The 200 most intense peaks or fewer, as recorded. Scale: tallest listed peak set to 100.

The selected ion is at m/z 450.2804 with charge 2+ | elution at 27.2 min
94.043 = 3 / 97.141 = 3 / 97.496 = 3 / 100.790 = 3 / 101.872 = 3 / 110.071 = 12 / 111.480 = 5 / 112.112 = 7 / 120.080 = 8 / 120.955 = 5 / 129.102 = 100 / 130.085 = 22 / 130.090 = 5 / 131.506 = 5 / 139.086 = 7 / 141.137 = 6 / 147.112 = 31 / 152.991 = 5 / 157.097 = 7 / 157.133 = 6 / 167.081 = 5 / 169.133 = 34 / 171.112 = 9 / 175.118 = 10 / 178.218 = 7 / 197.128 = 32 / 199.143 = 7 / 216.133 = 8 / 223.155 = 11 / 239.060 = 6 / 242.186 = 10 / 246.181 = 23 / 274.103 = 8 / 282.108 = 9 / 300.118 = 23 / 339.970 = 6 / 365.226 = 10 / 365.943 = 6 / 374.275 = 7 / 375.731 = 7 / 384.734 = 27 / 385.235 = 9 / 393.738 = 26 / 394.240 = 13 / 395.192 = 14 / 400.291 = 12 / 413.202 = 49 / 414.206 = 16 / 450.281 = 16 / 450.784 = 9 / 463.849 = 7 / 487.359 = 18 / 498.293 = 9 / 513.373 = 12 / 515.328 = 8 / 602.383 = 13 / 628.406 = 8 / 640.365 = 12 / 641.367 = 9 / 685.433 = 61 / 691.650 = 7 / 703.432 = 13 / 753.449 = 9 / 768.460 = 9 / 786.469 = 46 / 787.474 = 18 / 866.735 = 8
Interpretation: unassigned

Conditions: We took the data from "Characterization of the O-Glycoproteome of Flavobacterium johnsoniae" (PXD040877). The biological material was derived from Flavobacterium johnsoniae UW101. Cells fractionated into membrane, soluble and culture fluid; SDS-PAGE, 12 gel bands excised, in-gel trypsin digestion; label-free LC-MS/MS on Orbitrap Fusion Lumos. Conditions of this sample: strain: UW101; extract: SDS-PAGE gel bands, trypsin digest. The peptides come from proteins digested with trypsin. For these measurements the instrument was Orbitrap Fusion Lumos.